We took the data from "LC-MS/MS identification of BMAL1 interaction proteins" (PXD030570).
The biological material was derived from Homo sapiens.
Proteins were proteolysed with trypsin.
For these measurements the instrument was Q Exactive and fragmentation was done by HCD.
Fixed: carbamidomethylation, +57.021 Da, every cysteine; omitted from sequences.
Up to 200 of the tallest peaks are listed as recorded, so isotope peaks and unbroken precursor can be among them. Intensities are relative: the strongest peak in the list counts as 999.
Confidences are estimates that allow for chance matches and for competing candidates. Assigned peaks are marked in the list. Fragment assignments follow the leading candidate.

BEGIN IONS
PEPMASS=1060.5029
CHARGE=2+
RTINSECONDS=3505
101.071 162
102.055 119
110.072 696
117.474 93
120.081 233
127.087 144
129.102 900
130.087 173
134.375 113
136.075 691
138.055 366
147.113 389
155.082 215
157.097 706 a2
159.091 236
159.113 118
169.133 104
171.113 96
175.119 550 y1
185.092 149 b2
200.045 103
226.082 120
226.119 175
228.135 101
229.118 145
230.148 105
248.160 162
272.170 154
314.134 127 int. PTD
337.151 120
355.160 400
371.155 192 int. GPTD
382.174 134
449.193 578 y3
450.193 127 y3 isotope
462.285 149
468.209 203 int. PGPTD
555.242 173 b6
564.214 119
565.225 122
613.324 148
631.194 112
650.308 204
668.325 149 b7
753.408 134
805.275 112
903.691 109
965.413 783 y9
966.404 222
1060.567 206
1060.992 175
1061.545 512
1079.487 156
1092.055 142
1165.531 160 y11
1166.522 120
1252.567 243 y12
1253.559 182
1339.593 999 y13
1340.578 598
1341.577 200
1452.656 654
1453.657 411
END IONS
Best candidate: SPGPTDLLSSSLGTSGVDCNR
P(correct): 0.99
Alternatives: none
Modifications: only the fixed ones
Formula: C85H142N26O35S
Calculated monoisotopic mass: 2118.9852 Da
Mass error: +2.9 ppm
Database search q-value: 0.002
Protein: Basic helix-loop-helix ARNT-like protein 1 (BMAL1, O00327)
Residues: 17-37
Taxon: Homo sapiens
Precursor neutral mass: 2118.991 Da
Termini: one end was not made by the enzyme
Order not shown by the fragments: S1-P2, G3-D6, S11-L12, G13-D18, C19-N20